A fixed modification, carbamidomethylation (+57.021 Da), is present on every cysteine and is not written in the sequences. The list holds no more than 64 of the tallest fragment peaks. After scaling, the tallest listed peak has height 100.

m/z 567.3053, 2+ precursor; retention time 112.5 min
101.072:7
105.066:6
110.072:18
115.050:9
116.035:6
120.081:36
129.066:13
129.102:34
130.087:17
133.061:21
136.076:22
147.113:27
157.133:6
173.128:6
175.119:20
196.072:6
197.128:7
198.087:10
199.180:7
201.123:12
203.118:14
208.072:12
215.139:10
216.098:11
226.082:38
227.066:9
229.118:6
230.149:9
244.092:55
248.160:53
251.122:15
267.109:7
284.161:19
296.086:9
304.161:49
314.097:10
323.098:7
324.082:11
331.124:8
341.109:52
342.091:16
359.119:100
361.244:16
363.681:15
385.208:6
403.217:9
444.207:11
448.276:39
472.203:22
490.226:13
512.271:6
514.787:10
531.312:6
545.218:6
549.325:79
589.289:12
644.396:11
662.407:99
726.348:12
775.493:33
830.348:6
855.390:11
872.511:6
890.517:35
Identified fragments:
ion	m/z
b3	359.119
y6	662.407
y5	549.325
b2	244.092
y2	248.160
b3-H2O	341.109
y4	448.276
b2-H2O	226.082
y8	890.517
y1-H2O	129.102
y7	775.493
y1	147.113
b4	472.203
y1-NH3	130.087
y3	361.244
b3-NH3	342.091
int. SL	201.123
a4	444.207
y6-H2O	644.396
a2	216.098
int. LT	215.139
b2-NH3	227.066
int. TSLT	403.217
y2-H2O	230.149
a3	331.124
Q immonium	101.072
int. LT-H2O	197.128
y8-H2O	872.511
int. DL	229.118
b1	116.035
int. SL-CO	173.128
y5-H2O	531.312
Hits:
#1 (fo)-SQDLLTSLTK, probability 0.80
#2 S(fo)QDLLTSLTK, probability 0.05
From protein: Cytochrome P450 2F2 (Cyp2f2, P33267)

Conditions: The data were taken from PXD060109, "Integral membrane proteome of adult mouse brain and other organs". Organism of origin: Mus musculus. Proteins were digested with trypsin.